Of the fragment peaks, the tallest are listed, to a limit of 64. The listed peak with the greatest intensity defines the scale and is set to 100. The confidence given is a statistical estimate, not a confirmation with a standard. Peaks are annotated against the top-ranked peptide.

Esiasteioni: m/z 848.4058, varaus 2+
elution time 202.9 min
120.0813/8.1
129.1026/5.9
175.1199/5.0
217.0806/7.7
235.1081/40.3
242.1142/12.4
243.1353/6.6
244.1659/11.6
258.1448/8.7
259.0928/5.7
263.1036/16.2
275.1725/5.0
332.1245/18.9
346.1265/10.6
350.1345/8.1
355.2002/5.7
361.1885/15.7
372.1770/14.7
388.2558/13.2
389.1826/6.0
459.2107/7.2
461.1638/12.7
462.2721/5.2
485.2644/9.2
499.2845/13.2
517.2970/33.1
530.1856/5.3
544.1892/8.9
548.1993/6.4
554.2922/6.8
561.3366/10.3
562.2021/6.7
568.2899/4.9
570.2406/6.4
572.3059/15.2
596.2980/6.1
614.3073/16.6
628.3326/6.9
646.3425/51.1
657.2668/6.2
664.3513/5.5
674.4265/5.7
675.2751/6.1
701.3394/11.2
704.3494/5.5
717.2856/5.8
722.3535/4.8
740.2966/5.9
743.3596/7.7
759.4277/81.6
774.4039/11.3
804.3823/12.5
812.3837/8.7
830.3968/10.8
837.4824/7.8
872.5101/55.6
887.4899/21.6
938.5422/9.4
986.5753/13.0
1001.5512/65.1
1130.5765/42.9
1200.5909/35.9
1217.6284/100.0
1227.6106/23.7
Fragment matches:
- 275.1725: y2
- 388.2558: y3
- 517.2970: y4
- 646.3425: y5
- 759.4277: y6
- 872.5101: y7
- 1001.5512: y8
- 1217.6284: y10
- 263.1036: b2
- 350.1345: b3
- 129.1026: y1-H2O
- 258.1448: y2-NH3
- 499.2845: y4-H2O
- 628.3326: y5-H2O
- 1200.5909: y10-NH3
- 332.1245: b3-H2O
- 461.1638: b4-H2O
- 548.1993: b5-H2O
- 235.1081: a2
- 217.0806: int. SE
- 243.1353: int. EI
- 259.0928: int. EE
- 346.1265: int. ESE
- 372.1770: int. EEI
- 459.2107: int. SEEI
- 485.2644: int. EEIL
- 120.0813: immonium F
ID: DFSESEEILEELQK (prob. 0.99)
Mods: none
Chemical formula: C73H114N16O30
Calculated monoisotopic mass: 1694.7887 Da
Mass error: +4.9 ppm
Protein: PCI domain-containing protein (BN1205_040520, B6KP08)
Protein positions: 218-231
Precursor neutral mass: 1694.797 Da
Residues whose order the peaks leave open: D1-F2, S5-E6, Q13-K14

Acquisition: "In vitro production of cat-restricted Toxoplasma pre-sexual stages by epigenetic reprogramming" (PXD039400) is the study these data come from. Species in the dataset: Homo sapiens and Toxoplasma gondii RH. Conditions of this sample: strain: RH AP2XII-1 mAID / AP2XI-2 mAID; material: infected human foreskin fibroblast cells; genotype: AP2XII-1 and AP2XI-2 conditional double knockdown (auxin-inducible degron); treatment: indole-3-acetic acid (AP2 depletion); time: 48 h; medium: DMEM with 10% fetal bovine serum. Digestion of the proteins employed trypsin. Spectra from Q Exactive HF.